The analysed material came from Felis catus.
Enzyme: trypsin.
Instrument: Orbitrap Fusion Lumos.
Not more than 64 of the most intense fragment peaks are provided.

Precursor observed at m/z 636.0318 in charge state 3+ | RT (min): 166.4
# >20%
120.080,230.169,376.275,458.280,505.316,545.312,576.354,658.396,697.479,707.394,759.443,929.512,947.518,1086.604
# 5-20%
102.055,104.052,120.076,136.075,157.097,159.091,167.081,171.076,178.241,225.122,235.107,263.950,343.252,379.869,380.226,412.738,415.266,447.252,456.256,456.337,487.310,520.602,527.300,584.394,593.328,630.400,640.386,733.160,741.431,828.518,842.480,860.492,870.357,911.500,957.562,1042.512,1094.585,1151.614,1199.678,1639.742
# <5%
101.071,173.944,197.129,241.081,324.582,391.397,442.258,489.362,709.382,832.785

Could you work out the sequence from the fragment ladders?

The precursor sits at m/z 636.0318 with charge 3+, so the neutral mass is 1905.074 Da.

The y series is read from the C-terminus and starts from water plus a proton (19.018):
y1 376.275: +357.257 = K(+229.16)
y2 505.316: +129.041 = E
y3 576.354: +71.038 = A
y4 707.394: +131.040 = M
Last y -> MH+ (whole peptide): 1198.69 = a gap of unknown composition

b ladder (N-terminus first), start = proton (1.007):
b1 343.252: +342.245 = L/I with the terminal +229.16
b2 456.337: +113.085 = L/I
b3 584.394: +128.057 = Q
b4 697.479: +113.085 = L/I
b5 828.518: +131.039 = M
b6 957.562: +129.044 = E
b7 1086.604: +129.042 = E
b8 1199.678: +113.074 = L/I

The sequence assigned to this spectrum is [TMT6plex]-LIQLMEEIMAEK[TMT6plex], and its computed mass is 1905.072 Da. The steps do not tell L from I, so the letters chosen there are not shown by the ladders.

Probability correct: 99%
Annotation:
  101.071 imm Q
  102.055 imm E
  104.052 imm M
  230.169 cleaved tag
  343.252 b1
  376.275 y1
  456.337 b2
  487.310 y2-H2O
  505.316 y2
  576.354 y3
  584.394 b3
  697.479 b4
  707.394 y4
  828.518 b5
  957.562 b6
  1086.604 b7
  1199.678 b8